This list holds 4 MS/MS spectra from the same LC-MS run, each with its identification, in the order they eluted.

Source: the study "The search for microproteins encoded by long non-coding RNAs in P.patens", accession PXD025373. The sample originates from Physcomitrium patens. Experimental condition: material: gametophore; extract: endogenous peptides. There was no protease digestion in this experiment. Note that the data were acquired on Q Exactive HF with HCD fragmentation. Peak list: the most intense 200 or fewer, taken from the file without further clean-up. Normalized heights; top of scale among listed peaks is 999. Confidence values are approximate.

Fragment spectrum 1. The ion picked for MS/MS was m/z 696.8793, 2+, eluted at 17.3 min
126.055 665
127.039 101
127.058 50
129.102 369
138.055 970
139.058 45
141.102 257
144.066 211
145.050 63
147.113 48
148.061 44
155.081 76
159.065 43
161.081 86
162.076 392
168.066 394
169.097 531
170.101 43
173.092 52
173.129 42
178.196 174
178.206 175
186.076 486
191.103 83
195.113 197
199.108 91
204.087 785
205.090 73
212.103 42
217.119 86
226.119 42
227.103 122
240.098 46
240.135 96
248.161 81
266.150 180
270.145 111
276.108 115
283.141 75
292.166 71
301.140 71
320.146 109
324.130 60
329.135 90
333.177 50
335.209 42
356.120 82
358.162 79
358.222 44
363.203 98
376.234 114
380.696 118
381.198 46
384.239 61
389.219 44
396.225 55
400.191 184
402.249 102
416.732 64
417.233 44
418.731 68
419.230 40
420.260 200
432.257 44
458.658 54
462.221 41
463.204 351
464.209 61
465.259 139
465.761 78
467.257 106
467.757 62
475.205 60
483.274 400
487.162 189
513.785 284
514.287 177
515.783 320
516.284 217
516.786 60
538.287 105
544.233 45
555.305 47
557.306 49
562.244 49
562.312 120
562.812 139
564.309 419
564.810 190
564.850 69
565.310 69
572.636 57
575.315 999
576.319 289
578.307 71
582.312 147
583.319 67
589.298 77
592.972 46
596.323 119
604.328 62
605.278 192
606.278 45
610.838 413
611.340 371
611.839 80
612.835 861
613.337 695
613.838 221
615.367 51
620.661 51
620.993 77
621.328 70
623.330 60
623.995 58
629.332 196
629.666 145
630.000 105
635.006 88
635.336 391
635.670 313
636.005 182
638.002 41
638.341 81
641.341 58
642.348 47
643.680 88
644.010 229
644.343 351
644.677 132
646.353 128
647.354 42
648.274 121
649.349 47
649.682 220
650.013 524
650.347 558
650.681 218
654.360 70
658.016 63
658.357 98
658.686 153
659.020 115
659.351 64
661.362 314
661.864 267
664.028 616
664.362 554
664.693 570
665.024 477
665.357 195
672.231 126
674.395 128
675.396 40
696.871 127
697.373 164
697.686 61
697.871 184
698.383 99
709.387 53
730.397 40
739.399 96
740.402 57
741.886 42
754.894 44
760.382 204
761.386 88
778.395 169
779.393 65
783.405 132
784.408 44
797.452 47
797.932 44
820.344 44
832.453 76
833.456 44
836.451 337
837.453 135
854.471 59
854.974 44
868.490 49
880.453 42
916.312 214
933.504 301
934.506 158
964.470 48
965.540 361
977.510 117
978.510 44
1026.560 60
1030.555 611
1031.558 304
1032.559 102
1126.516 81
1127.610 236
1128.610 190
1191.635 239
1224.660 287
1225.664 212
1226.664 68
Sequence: APPPPPPPPPAEKT (0.99)
Calculated monoisotopic mass: 1391.7449 Da
Fragment assignments: 141.102 a2, 169.097 b2, 170.101 b2 iso1, 248.161 y2, 266.150 b3, 292.166 int(PPP), 335.209 a4, 363.203 b4, 389.219 int(PPPP), 418.731 y8++, 419.230 y8++ iso1, 467.257 y9++, 467.757 y9++ iso1, 515.783 y10++, 516.284 y10++ iso1, 516.786 y10++ iso2, 555.305 y11-H2O++, 557.306 b6, 564.309 y11++, 564.810 y11++ iso1, 565.310 y11++ iso2, 589.298 int(PPPPAE), 612.835 y12++, 613.337 y12++ iso1, 613.838 y12++ iso2, 654.360 b7, 661.362 y13++, 661.864 y13++ iso1, 739.399 y7, 740.402 y7 iso1, 836.451 y8, 837.453 y8 iso1, 933.504 y9, 934.506 y9 iso1, 1030.555 y10, 1031.558 y10 iso1, 1032.559 y10 iso2, 1127.610 y11, 1128.610 y11 iso1, 1224.660 y12, 1225.664 y12 iso1, 1226.664 y12 iso2

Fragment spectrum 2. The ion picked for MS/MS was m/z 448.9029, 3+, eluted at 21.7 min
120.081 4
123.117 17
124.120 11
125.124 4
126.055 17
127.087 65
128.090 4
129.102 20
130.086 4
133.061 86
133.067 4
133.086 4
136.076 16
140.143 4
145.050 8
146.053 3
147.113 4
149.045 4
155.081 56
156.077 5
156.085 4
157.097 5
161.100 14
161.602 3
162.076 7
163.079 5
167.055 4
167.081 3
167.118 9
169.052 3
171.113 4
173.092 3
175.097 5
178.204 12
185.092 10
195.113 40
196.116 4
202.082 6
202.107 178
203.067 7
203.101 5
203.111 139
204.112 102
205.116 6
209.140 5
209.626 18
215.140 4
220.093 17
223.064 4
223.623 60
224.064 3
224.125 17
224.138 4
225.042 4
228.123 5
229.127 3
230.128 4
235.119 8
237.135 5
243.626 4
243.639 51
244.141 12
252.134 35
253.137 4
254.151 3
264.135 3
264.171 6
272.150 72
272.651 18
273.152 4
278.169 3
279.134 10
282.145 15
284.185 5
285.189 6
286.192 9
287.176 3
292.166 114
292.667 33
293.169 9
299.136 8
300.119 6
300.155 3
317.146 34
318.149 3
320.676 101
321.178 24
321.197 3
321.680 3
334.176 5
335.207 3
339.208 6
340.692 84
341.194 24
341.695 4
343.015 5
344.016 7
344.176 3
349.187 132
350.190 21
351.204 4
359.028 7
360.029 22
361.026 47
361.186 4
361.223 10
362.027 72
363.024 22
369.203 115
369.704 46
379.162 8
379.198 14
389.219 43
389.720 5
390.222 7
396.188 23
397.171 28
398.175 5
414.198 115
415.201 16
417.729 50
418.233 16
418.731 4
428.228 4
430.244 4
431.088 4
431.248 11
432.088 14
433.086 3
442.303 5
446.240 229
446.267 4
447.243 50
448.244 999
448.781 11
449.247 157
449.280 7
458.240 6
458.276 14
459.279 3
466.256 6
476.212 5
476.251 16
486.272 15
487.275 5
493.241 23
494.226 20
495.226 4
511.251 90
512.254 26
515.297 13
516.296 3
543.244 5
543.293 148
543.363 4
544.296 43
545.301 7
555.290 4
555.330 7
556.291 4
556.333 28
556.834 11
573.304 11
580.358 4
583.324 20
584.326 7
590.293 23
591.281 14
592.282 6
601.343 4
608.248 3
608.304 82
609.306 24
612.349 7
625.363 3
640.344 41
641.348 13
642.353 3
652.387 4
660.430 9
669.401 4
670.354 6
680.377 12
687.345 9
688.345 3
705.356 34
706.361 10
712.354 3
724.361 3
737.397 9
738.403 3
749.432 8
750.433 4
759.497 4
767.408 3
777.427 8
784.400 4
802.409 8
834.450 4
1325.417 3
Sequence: GPPPPPPPPPPPSN (0.98)
Calculated monoisotopic mass: 1343.6874 Da
Fragment assignments: 127.087 a2, 128.090 a2 iso1, 133.061 y1, 155.081 b2, 156.085 b2 iso1, 157.097 int(PS-CO), 167.081 int(PS-H2O), 167.118 int(PP-CO), 185.092 int(PS), 195.113 int(PP), 196.116 int(PP) iso1, 202.082 y2-H2O, 203.067 y2-NH3, 220.093 y2, 224.138 a3, 252.134 b3, 253.137 b3 iso1, 264.135 int(PPS-H2O), 282.145 int(PPS), 292.166 int(PPP), 293.169 int(PPP) iso1, 299.136 y3-H2O, 300.119 y3-NH3, 317.146 y3, 318.149 y3 iso1, 349.187 b4, 350.190 b4 iso1, 379.198 int(PPPS), 389.219 int(PPPP), 390.222 int(PPPP) iso1, 396.188 y4-H2O, 397.171 y4-NH3, 398.175 y4-NH3 iso1, 414.198 y4, 415.201 y4 iso1, 428.228 b5-H2O, 446.240 b5, 447.243 b5 iso1, 476.251 int(PPPPS), 486.272 int(PPPPP), 487.275 int(PPPPP) iso1, 493.241 y5-H2O, 494.226 y5-NH3, 495.226 y5-NH3 iso1, 511.251 y5, 512.254 y5 iso1, 515.297 a6, 516.296 a6 iso1, 543.293 b6, 544.296 b6 iso1, 545.301 b6 iso2, 573.304 int(PPPPPS), 583.324 int(PPPPPP), 584.326 int(PPPPPP) iso1, 590.293 y6-H2O, 591.281 y6-NH3, 592.282 y6-NH3 iso1, 608.304 y6, 609.306 y6 iso1, 612.349 a7, 640.344 b7, 641.348 b7 iso1, 642.353 b7 iso2, 687.345 y7-H2O, 688.345 y7-H2O iso1, 705.356 y7, 706.361 y7 iso1, 737.397 b8, 738.403 b8 iso1, 784.400 y8-H2O, 802.409 y8, 834.450 b9

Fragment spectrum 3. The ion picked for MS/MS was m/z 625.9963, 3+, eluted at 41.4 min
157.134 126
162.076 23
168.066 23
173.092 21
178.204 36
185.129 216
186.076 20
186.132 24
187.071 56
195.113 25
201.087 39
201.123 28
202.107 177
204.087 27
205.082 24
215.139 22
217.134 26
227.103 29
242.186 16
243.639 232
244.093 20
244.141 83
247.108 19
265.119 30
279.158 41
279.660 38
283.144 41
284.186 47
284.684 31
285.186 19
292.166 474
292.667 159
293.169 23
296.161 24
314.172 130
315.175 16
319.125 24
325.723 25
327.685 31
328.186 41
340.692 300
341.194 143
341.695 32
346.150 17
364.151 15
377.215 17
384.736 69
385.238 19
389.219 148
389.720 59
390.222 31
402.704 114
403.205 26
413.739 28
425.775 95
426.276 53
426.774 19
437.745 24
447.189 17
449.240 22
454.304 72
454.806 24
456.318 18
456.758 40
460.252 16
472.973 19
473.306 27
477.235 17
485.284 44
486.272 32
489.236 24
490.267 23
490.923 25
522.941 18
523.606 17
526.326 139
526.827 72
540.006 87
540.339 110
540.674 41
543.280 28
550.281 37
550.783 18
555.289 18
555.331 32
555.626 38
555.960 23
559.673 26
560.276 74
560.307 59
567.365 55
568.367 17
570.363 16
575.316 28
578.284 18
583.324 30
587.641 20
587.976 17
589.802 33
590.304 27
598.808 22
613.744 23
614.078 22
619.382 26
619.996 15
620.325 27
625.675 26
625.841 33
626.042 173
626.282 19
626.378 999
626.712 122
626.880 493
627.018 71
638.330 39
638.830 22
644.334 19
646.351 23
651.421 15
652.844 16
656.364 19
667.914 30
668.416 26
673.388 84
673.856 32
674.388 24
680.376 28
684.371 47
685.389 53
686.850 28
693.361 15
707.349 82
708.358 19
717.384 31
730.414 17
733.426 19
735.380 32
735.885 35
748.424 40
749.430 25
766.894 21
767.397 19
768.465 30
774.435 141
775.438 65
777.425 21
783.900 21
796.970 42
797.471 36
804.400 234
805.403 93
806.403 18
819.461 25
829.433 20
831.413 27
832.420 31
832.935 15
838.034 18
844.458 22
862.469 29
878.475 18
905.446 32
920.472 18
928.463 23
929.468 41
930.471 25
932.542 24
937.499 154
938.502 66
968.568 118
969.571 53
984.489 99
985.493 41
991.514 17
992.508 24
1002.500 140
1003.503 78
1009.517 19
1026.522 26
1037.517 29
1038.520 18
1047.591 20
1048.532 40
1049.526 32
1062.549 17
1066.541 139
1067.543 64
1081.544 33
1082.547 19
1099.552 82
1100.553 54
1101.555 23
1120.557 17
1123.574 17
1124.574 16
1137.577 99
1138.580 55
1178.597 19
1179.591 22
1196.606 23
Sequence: PPPPPPPPPPTPFGGRPSS (0.99)
Calculated monoisotopic mass: 1874.9679 Da
Fragment assignments: 195.113 b2, 292.166 b3, 293.169 b3 iso1, 296.161 int(PPT), 341.194 int(RPS), 389.219 b4, 390.222 b4 iso1, 402.704 y8++, 403.205 y8++ iso1, 486.272 b5, 490.267 int(PPPPT), 550.281 y11++, 550.783 y11++ iso1, 555.331 a6, 560.276 y6, 583.324 b6, 589.802 y12-H2O++, 590.304 y12-H2O++ iso1, 598.808 y12++, 619.996 prec-H2O+++, 620.325 prec-NH3+++, 638.330 y13-H2O++, 638.830 y13-H2O++ iso1, 680.376 b7, 686.850 y14-H2O++, 707.349 y7, 708.358 y7 iso1, 735.380 y15-H2O++, 735.885 y15-H2O++ iso1, 749.430 a8, 777.425 b8, 783.900 y16-H2O++, 804.400 y8, 805.403 y8 iso1, 806.403 y8 iso2, 905.446 y9, 984.489 y10-H2O, 985.493 y10-H2O iso1, 1002.500 y10, 1003.503 y10 iso1, 1081.544 y11-H2O, 1082.547 y11-H2O iso1, 1099.552 y11, 1100.553 y11 iso1, 1101.555 y11 iso2, 1178.597 y12-H2O, 1179.591 y12-H2O iso1, 1196.606 y12

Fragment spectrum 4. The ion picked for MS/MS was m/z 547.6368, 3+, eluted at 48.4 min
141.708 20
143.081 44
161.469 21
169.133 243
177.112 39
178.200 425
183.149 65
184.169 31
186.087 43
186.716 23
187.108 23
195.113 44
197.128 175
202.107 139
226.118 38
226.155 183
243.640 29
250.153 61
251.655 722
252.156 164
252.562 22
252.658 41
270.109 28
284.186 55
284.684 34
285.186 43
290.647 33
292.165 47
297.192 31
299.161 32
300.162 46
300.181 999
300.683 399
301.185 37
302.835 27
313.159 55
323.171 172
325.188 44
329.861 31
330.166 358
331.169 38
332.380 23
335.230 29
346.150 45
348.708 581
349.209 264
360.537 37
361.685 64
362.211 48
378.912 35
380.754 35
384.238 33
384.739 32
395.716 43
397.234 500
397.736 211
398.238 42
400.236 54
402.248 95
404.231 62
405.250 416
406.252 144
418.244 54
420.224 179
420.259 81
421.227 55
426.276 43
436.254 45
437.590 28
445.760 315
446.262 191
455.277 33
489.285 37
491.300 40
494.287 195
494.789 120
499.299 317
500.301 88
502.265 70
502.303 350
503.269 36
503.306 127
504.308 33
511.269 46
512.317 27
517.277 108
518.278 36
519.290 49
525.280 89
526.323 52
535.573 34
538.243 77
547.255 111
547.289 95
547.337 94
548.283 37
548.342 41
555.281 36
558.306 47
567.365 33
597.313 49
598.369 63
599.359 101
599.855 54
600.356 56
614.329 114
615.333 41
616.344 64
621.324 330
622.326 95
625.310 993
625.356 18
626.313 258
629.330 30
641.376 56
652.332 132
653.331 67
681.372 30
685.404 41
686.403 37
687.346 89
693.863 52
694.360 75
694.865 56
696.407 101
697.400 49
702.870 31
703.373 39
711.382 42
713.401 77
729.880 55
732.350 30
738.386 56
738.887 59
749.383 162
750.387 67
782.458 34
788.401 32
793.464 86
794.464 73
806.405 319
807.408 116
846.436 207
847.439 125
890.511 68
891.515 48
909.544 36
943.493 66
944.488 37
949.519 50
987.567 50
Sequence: PPLPPPPPPPPPSPLGS (0.90)
Calculated monoisotopic mass: 1639.8974 Da
Fragment assignments: 195.113 b2, 405.250 b4, 406.252 b4 iso1, 502.303 b5, 503.306 b5 iso1, 504.308 b5 iso2, 599.359 b6, 696.407 b7, 793.464 b8, 794.464 b8 iso1, 890.511 b9, 891.515 b9 iso1, 987.567 b10